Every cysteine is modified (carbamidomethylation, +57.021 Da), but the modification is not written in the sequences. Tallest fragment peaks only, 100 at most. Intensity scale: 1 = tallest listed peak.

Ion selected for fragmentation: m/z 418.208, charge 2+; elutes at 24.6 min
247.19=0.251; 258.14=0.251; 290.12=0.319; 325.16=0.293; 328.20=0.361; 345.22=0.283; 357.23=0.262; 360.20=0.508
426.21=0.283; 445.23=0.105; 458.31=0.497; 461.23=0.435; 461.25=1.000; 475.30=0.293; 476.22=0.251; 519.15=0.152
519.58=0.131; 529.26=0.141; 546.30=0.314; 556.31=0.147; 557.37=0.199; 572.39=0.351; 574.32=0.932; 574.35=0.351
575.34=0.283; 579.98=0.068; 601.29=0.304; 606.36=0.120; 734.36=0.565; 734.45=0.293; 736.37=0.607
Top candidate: TCLTNAR
Est. probability: 0.95
Modified residues: only the fixed ones
Formula: C32H58N12O12S
Calculated monoisotopic mass: 834.4018 Da
Intensity explained: 31%
Bonds covered: 4 of 6
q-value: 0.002
Cleavage: one end was not made by the enzyme
Residues the ladder does not order: N5-R7
Peak annotations: 461.25 y4; 574.32 y5; 734.36 y6; 360.20 y3; 476.22 b4

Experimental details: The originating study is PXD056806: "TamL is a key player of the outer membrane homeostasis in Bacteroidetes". The sample comes from Flavobacterium johnsoniae. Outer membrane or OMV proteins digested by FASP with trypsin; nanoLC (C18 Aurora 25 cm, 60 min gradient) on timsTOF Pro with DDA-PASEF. Sample conditions: medium: CYE medium. The digestion used trypsin. For these measurements the instrument was timsTOF Pro.